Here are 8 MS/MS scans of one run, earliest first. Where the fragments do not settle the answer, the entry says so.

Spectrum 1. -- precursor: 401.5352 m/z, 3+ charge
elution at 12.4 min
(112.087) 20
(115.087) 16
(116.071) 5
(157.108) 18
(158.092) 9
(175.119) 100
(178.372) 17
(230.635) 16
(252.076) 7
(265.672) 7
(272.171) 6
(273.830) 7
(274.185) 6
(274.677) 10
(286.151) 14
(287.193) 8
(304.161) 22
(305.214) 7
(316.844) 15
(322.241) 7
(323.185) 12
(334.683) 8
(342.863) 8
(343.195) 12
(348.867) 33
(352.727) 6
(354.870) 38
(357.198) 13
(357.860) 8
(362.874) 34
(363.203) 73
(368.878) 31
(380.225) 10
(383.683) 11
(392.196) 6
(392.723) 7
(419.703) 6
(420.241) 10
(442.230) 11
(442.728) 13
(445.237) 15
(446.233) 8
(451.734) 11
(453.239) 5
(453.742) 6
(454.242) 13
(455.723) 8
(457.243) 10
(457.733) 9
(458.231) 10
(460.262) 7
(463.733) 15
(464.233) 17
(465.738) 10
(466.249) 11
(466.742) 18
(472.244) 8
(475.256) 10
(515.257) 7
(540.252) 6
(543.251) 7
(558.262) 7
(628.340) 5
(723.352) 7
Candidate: no reliable match

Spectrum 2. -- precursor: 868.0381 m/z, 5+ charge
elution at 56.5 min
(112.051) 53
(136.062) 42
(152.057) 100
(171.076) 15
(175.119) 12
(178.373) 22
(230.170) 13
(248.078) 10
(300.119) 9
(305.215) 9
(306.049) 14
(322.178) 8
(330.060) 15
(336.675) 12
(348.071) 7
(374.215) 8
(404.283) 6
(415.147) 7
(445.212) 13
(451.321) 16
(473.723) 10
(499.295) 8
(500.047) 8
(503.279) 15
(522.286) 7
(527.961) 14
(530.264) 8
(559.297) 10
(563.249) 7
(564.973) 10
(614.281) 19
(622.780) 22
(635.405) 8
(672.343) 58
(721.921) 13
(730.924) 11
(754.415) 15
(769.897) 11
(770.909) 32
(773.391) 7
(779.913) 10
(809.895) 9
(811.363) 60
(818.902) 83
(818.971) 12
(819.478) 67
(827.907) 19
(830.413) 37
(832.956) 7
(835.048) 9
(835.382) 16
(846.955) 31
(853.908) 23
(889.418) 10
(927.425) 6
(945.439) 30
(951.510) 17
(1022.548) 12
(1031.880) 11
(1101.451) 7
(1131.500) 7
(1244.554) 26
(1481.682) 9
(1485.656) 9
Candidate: [TMTpro]-GHSGMDGLK[TMTpro]GQPGAQGVK[TMTpro]GEPGAPGENGT[Phospho]P[Oxidation]GQAGAR (tentative)
Matched peaks:
* 175.119 = y1
* 305.215 = intact tag
* 322.178 = b4²⁺
* 336.675 = y7²⁺
* 374.215 = y4
* 445.212 = b6²⁺
* 473.723 = b7²⁺
* 499.295 = b2
* 530.264 = b8²⁺
* 559.297 = y6
* 672.343 = y7
* 889.418 = b6
* 951.510 = b14²⁺

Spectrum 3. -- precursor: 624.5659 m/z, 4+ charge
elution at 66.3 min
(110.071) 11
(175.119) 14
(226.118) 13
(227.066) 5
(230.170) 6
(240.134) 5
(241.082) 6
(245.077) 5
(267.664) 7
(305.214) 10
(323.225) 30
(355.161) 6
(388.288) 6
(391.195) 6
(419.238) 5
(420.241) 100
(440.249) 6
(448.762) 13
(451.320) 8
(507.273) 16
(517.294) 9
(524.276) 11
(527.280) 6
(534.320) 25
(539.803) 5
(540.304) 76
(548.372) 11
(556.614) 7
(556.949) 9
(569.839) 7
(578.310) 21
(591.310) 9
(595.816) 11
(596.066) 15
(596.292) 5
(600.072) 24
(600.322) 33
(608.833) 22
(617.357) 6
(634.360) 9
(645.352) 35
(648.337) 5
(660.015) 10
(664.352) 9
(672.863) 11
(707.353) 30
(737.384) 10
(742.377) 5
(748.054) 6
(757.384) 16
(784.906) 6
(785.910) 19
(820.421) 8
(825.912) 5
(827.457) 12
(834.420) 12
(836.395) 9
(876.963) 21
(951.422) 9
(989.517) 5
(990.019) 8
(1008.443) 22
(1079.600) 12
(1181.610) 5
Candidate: not identified

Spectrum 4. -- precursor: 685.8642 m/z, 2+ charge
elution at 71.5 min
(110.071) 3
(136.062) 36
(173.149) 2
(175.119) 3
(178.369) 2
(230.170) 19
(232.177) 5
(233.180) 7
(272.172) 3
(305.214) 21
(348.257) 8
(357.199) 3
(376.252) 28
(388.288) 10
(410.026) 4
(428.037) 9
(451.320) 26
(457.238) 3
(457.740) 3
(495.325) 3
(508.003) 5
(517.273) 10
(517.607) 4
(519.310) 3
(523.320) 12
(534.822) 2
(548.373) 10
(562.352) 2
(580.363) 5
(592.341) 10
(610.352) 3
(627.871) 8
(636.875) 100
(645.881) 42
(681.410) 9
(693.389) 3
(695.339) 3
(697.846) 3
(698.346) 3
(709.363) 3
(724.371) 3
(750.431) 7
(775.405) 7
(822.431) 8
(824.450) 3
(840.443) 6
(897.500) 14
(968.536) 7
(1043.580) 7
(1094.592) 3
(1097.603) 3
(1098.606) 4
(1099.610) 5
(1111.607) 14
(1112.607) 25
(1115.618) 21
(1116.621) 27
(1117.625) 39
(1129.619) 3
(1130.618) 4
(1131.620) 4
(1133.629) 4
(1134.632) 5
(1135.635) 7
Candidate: [TMTpro]-AFSTEVQER (leaning)
Matched peaks:
* 175.119 = y1
* 305.214 = intact tag
* 348.257 = a1
* 376.252 = b1
* 495.325 = a2
* 523.320 = b2
* 592.341 = b3-H2O
* 610.352 = b3
* 693.389 = b4-H2O
* 822.431 = b5-H2O
* 840.443 = b5

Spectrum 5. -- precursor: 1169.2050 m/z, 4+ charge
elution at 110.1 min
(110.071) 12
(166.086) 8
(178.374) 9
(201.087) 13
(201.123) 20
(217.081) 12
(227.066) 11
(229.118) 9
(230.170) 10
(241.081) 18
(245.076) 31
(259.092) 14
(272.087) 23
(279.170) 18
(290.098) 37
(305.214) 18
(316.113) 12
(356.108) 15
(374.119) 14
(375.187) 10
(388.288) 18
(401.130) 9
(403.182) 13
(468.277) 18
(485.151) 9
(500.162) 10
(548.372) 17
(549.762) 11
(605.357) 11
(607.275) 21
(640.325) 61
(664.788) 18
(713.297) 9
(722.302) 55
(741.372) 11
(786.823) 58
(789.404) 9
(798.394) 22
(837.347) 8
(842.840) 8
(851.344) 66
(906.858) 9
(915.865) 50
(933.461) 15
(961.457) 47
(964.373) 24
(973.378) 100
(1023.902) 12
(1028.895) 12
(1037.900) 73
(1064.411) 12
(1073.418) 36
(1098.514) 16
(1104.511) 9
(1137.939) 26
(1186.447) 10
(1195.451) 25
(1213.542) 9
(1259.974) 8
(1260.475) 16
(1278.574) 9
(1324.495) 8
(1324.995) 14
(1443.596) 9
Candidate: unidentified

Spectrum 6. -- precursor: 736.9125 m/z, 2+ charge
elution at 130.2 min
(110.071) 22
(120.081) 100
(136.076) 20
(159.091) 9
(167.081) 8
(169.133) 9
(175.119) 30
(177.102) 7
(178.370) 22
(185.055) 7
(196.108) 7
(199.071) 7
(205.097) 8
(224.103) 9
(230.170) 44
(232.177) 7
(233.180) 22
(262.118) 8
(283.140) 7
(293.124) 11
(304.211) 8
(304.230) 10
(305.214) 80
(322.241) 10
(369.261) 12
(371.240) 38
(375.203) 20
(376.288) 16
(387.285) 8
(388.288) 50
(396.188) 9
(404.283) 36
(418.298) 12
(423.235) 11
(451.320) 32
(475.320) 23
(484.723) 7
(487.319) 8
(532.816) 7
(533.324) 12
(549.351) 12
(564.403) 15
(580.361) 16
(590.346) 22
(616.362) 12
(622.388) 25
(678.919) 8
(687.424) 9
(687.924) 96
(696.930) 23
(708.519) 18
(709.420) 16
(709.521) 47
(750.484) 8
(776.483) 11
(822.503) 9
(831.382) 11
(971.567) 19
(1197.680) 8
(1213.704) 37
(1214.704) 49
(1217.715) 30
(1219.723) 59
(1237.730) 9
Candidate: [TMTpro]-VAFISLS[Phospho]PVR (leaning)
Matched peaks:
* 120.081 = imm. F
* 175.119 = y1
* 305.214 = intact tag
* 371.240 = y3
* 376.288 = a1
* 404.283 = b1
* 475.320 = b2
* 622.388 = b3
* 687.924 = precursor-H3PO4²⁺
* 822.503 = b5
* 971.567 = y9-H3PO4

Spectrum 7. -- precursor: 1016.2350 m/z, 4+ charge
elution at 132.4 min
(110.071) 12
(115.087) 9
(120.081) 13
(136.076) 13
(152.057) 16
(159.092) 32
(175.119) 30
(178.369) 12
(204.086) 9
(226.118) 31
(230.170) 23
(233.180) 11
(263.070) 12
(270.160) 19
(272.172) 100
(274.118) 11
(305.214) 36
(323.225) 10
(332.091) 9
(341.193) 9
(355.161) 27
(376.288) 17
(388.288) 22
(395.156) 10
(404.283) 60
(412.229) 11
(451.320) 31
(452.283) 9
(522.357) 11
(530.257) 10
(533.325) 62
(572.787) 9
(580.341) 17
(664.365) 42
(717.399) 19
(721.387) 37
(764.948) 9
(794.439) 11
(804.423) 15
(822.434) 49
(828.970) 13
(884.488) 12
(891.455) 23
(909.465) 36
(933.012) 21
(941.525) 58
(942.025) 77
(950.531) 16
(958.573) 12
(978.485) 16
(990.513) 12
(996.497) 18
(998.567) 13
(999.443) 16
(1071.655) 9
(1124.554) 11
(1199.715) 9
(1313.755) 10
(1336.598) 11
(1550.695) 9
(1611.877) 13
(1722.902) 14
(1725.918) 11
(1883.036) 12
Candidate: not identified

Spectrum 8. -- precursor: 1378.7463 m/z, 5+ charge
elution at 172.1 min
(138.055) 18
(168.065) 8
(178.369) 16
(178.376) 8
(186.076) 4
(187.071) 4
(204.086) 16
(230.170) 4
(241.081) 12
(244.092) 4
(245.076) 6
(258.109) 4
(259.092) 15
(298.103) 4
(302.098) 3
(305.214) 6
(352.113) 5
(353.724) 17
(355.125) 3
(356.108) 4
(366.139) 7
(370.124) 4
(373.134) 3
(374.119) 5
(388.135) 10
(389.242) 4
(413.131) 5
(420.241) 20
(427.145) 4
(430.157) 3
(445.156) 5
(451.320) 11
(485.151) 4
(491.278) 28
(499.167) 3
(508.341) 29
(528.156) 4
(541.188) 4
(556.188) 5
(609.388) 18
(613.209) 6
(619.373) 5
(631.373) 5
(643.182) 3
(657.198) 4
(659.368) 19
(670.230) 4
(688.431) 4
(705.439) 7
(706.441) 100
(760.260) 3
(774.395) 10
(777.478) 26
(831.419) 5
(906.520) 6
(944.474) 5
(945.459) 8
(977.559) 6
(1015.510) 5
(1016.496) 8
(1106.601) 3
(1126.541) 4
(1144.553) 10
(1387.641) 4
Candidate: not identified

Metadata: Species sampled: Mus musculus. Pancreas ground under liquid nitrogen, lysed with SDC, S-trap tryptic digestion, TMTpro 16-plex labelling, Fe-NTA phosphopeptide enrichment, nanoLC Orbitrap Fusion Lumos with FAIMS, DDA hrMS2. Sample conditions: material: pancreas tissue; extract: phosphopeptide enrichment (Fe-NTA). The digest was prepared with trypsin. Run on Orbitrap Fusion Lumos, fragmented with HCD.